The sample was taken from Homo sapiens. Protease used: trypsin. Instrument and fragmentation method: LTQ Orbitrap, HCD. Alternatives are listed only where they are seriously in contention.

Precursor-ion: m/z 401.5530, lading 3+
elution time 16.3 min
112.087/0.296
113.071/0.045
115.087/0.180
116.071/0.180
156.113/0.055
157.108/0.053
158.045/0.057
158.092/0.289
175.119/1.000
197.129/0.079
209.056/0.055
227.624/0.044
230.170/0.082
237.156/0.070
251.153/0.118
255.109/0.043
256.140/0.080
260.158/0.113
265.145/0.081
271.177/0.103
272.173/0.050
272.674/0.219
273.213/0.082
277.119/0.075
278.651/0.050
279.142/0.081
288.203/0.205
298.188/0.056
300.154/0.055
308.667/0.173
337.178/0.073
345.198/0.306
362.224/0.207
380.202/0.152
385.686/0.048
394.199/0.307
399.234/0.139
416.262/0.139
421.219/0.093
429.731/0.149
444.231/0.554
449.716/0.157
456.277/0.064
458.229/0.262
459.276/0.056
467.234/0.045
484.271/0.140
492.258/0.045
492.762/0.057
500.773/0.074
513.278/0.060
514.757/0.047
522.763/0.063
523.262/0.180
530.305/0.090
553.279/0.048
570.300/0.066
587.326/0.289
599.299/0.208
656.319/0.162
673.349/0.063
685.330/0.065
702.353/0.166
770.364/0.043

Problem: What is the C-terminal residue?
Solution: R, arginine.

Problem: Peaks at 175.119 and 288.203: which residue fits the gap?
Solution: The spacing of 113.084 matches leucine or isoleucine (L/I), whose residue mass is 113.084.

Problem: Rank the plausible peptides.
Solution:
1. [TMT6plex]-DRN[Deamidated]GNQLR, probability 99%

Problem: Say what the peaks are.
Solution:
- 175.119: y1
- 394.199: b5++
- 345.198: b1
- 112.087: Imm-R-NH3
- 158.092: y1-NH3
- 587.326: y5
- 458.229: b6++
- 599.299: b3-NH3
- 288.203: y2
- 308.667: b3++
- 702.353: y6
- 656.319: b4-NH3
- 449.716: b6-NH3++
- 429.731: y7++
- 484.271: b2-NH3
- 416.262: y3
- 399.234: y3-NH3
- 251.153: b2++
- 271.177: y2-NH3
- 421.219: y7-NH3++
- 530.305: y4
- 230.170: cleaved tag
- 337.178: b4++
- 570.300: y5-NH3
- 685.330: y6-NH3
- 673.349: b4
- 513.278: y4-NH3
- 300.154: b3-NH3++
- 157.108: y1-H2O
- 385.686: b5-NH3++
- 770.364: b5-NH3

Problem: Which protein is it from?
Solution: Rho guanine nucleotide exchange factor 2 (ARHGEF2, Q92974), residues 725 to 732.

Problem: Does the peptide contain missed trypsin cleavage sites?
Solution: 1, located after R2.